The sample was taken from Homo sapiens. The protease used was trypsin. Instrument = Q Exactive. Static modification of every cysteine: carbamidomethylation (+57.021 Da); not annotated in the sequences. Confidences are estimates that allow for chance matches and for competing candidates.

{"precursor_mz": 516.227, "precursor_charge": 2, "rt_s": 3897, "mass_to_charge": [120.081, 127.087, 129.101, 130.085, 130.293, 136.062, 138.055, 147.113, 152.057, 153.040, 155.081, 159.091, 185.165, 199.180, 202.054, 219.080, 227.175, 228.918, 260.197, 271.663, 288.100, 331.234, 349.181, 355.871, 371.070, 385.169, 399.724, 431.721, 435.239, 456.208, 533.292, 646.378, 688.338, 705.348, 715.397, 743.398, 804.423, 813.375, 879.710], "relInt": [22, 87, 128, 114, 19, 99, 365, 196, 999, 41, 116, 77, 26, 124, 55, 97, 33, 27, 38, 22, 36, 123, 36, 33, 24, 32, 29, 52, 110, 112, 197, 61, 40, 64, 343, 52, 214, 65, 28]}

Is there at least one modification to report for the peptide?
Yes, it has oxidation on M2 and phosphorylation on S3.

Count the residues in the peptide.
9 residues.

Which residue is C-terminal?
Residue: lysine (K).

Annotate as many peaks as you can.
129.101 (y1-18) | 130.085 (y1-17) | 147.113 (y1) | 155.081 (b2-64) | 219.080 (b2) | 260.197 (y2) | 288.100 (b3-98) | 331.234 (y3) | 431.721 (y8-98(2+)) | 533.292 (y5) | 646.378 (y6) | 715.397 (y7-98) | 813.375 (y7)

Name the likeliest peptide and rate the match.
1. AM(+15.99)S(+79.97)LSDALK | 99%

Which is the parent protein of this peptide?
Perilipin-1 (PLIN1, O60240), residues 380 to 388.